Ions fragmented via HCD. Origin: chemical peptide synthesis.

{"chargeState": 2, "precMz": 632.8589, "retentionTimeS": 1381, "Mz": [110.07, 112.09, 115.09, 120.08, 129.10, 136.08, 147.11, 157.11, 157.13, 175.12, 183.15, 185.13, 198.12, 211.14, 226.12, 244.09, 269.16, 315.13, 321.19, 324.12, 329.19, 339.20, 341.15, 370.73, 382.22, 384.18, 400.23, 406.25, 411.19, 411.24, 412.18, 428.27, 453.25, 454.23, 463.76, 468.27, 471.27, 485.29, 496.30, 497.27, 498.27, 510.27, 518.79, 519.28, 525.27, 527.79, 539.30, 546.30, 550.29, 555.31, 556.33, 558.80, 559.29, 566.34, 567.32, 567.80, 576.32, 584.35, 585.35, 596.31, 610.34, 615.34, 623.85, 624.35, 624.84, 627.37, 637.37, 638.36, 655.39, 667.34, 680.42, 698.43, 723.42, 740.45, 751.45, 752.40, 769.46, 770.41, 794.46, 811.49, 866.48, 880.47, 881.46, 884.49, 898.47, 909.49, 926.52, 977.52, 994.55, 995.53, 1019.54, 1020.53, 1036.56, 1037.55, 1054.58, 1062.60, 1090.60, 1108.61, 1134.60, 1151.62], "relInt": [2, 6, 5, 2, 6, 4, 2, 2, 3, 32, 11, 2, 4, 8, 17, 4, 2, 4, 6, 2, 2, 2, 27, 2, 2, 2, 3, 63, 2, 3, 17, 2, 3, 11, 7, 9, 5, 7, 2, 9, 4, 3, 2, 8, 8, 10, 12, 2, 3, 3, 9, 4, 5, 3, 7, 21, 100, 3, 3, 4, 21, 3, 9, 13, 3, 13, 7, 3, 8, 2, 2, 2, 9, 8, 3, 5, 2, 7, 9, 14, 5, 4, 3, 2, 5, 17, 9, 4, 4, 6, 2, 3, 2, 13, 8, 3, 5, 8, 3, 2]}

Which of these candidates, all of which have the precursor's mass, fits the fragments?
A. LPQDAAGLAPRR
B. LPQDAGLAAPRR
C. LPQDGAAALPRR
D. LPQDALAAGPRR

The answer is D. b and y ions with a match: 18 for A, 17 for B, 14 for C and 21 for D.

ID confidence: very high, 99%
Peak identities: y1 175.12, y3 428.27, y4 485.29, y5 556.33, y6 627.37, y7 740.45, y7^2 370.73, y8 811.49, y8^2 406.25, y9 926.52, y9^2 463.76, y10 1054.58, y10^2 527.79, y11 1151.62, y11^2 576.32, b2 211.14, b3 339.20, b4 454.23, b5 525.27, b6 638.36, b11 1090.60, y1-H2O 157.11, y3-NH3 411.24, y4-NH3 468.27, y5-NH3 539.30, y6-NH3 610.34, y7-NH3 723.42, y8-NH3 794.46, y9-NH3 909.49, y10-H2O 1036.56, y10-NH3 1037.55, y10-H2O^2 518.79, y10-NH3^2 519.28, y11-NH3 1134.60, y11-NH3^2 567.80, b3-H2O 321.19, a2 183.15, a5 497.27, a11 1062.60, parent-H2O^2 623.85, parent-NH3^2 624.35, int. AL-CO 157.13, int. AL 185.13, int. PQ-CO 198.12, int. PQ 226.12, int. QD 244.09, int. QDA 315.13, int. PQD 341.15, int. AGPR 382.22, int. PQDA 412.18, int. PQDALA 596.31, Imm-R-NH3 112.09